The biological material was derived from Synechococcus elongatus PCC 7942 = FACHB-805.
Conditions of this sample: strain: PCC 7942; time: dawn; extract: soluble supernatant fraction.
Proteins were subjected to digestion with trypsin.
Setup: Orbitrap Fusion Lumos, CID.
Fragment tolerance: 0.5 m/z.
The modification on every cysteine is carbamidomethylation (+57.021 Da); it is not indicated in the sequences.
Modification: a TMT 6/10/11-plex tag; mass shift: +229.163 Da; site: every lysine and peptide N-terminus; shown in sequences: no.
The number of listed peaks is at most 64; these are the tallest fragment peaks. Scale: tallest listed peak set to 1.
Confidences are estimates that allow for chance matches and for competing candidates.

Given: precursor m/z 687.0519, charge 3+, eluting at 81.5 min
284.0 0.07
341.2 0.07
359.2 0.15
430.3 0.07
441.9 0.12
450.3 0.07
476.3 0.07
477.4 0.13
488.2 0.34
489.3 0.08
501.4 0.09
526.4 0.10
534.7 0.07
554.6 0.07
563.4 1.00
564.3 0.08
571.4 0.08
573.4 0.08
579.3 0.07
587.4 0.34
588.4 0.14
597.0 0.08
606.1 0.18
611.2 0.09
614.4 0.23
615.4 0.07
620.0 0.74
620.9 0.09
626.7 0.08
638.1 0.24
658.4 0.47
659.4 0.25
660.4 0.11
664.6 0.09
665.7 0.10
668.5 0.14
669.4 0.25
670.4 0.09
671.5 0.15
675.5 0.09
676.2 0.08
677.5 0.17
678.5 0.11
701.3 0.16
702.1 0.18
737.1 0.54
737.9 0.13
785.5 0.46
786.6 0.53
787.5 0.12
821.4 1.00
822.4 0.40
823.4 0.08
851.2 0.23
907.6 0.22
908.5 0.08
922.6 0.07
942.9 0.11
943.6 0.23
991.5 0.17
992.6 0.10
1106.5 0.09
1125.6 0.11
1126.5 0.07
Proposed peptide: SIAIGNPADGIYAVEIAR (99%)
Modified residues: only the fixed ones
Calculated mass: 2058.1312 Da
Error: +1.3 ppm
Intensity explained: 71%
Bond coverage: 15 of 17
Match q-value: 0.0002
Source protein: Threonine synthase (Synpcc7942_1782, Q31MA7)
Residues: 306-323
Protein's organism: Synechococcus elongatus
Precursor neutral mass: 2058.134 Da
Residues the ladder does not order: S1-I2, P7-A8
Labelled peaks: 359.2 -> y3, 488.2 -> y4, 587.4 -> y5, 658.4 -> y6, 821.4 -> y7, 991.5 -> y9, 1106.5 -> y10, 638.1 -> y12(2+), 430.3 -> b2, 501.4 -> b3, 614.4 -> b4, 671.5 -> b5, 785.5 -> b6, 534.7 -> b9(2+), 1125.6 -> b10, 563.4 -> b10(2+), 620.0 -> b11(2+), 701.3 -> b12(2+), 737.1 -> b13(2+), 786.6 -> b14(2+), 851.2 -> b15(2+), 907.6 -> b16(2+), 942.9 -> b17(2+), 341.2 -> y3-18, 489.3 -> y4 13C, 588.4 -> y5 13C, 615.4 -> b4 13C, 659.4 -> y6 13C, 822.4 -> y7 13C, 992.6 -> y9 13C, 1126.5 -> b10 13C